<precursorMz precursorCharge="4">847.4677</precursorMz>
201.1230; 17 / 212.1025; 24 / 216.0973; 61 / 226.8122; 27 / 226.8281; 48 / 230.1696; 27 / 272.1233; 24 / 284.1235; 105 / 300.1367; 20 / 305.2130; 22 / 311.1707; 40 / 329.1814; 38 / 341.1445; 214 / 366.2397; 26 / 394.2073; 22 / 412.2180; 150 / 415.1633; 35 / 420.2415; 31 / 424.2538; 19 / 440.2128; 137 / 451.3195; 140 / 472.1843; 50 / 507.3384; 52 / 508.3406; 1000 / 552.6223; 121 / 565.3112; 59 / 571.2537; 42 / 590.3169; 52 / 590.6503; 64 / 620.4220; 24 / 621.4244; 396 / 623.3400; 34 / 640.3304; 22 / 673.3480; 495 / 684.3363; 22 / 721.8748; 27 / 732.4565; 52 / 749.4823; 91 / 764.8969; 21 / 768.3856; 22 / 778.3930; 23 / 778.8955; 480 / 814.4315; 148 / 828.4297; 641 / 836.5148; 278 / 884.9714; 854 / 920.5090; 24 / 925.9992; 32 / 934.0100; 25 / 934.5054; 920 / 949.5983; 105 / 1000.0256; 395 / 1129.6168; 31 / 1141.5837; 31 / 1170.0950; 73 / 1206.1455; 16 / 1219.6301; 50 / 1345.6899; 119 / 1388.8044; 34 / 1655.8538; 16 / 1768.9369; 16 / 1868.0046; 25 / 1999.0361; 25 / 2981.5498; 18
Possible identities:
1. [TMTpro]-DEVRPIDTDPNVLVMPADGVISQLGK[TMTpro], 0.99
Modified residues: a TMTpro tag on the N-terminus and a TMTpro tag on K26 | Calculated mass: 3385.8412 Da | Matched intensity: 87% | Cleavages seen: 17 of 25 | Stretches of unproven order: E2-D7, T8-D9, P16-D18
Assigned peaks:
201.1230	int. IS
212.1025	int. PN
216.0973	int. SQ
272.1233	int. DGV
284.1235	int. PAD
300.1367	int. MPA
305.2130	tag ion
311.1707	int. PNV
329.1814	int. ISQ
341.1445	int. PADG
415.1633	int. MPAD
420.2415	b1
424.2538	int. PNVL
440.2128	int. PADGV
451.3195	y1
508.3406	y2
565.3112	b7^2
621.4244	y3
673.3480	b9^2
721.8748	b10^2
732.4565	y4-NH3
749.4823	y4
778.8955	b11^2
828.4297	b12^2
836.5148	y5
884.9714	b13^2
925.9992	b14-NH3^2
934.5054	b14^2
949.5983	y6
1000.0256	b15^2
1129.6168	b7
1141.5837	b18^2
1170.0950	b19^2
1219.6301	b20^2
1345.6899	b9
1388.8044	y11
1655.8538	b12
1768.9369	b13
1868.0046	b14
1999.0361	b15

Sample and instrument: Peptides were produced with trypsin as the protease. Spectra were acquired on Orbitrap Fusion Lumos.